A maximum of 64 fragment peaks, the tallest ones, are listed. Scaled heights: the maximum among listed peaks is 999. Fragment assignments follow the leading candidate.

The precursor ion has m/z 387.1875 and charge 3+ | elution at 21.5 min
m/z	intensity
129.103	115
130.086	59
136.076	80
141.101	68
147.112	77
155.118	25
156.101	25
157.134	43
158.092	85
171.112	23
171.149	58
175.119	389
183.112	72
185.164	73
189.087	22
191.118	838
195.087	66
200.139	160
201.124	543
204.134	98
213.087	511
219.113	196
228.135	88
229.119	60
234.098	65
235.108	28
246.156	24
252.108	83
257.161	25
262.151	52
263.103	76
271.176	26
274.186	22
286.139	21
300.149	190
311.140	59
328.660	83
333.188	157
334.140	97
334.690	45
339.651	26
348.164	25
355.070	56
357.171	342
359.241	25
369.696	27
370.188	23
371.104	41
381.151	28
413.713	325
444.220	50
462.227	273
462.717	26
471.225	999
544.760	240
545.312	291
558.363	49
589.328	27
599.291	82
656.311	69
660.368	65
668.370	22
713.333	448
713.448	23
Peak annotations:
158.092  y(1)-NH3+
171.112  internal LG
175.119  y(1)+
191.118  a(2)+
195.087  internal GH
201.124  internal DL-CO
219.113  b(2)+
228.135  internal LGG
229.119  internal DL
235.108  internal FD-CO
246.156  y(2)+
252.108  internal GGH
263.103  internal FD
286.139  internal DLG
300.149  y(5)++
328.660  y(6)++
333.188  y(3)+
334.140  b(3)+
348.164  y(7)-H2O++
357.171  y(7)++
381.151  internal GGHE
413.713  y(8)++
444.220  y(4)-H2O+
462.227  y(4)+
462.717  y(9)-NH3++
471.225  y(9)++
544.760  y(10)++
599.291  y(5)+
656.311  y(6)+
713.333  y(7)+
Possible peptides:
1. AFDLGGHESAR (confidence 0.99)
Mods: none; Precursor error: -1.0 ppm; Backbone bonds with an ion: 10 of 10; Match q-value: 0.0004; From protein: Small COPII coat GTPase SAR1A (sarA, Q559R0); Position in protein: 68-78; Species: Dictyostelium discoideum; Neutral mass: 1158.541 Da

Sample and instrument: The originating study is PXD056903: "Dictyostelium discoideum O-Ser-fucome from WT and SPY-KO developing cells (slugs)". This one is from Dictyostelium discoideum. Conditions of this sample: strain: AX3; genotype: wild type; treatment: immunoprecipitation with anti-O-Ser-fucose antibody; extract: anti-FOS immunoprecipitate. The digest was prepared with trypsin. MS2 spectra: HCD, acquired on Q Exactive Plus.